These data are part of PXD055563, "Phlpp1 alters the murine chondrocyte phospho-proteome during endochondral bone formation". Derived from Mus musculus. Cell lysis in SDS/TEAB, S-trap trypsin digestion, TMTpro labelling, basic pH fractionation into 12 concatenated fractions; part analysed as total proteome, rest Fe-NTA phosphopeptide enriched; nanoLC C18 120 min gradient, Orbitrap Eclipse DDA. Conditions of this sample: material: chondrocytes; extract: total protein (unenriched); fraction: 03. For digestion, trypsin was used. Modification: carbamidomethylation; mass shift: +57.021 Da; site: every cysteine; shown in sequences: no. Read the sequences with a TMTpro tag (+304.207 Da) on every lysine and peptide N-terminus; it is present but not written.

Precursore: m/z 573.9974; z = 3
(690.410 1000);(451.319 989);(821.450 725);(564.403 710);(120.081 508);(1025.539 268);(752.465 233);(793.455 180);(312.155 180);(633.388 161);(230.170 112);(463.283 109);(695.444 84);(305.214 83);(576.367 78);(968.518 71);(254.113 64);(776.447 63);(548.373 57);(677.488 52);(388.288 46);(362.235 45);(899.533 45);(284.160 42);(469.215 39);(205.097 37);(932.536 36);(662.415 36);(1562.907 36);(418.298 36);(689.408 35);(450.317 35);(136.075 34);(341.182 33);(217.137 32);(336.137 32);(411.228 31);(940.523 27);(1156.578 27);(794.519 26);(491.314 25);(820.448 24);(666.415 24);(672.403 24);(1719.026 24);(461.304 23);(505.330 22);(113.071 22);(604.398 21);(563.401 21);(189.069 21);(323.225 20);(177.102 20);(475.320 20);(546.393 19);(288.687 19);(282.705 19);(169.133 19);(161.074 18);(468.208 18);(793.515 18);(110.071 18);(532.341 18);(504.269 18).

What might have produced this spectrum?
GTLGGMFGMLK
ID confidence: near certain

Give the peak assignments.
690.41 b5; 451.32 y1; 821.45 b6; 564.40 y2; 120.08 immonium F; 1025.54 b8; 752.47 y4; 793.46 a6; 633.39 b4; 463.28 b2; 695.44 y3; 305.21 cleaved tag; 576.37 b3; 968.52 b7; 548.37 a3; 362.24 b1; 899.53 y5; 205.10 int. FG; 662.42 a5; 336.14 int. GMF; 940.52 a7; 1156.58 b9; 672.40 b5-H2O; 189.07 int. GM; 177.10 int. FG-CO; 546.39 y2-H2O; 282.71 y2^2+; 161.07 int. GM-CO

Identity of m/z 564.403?
At m/z 564.403: y2, corresponding to the last 2 residues (LK), charge 1+.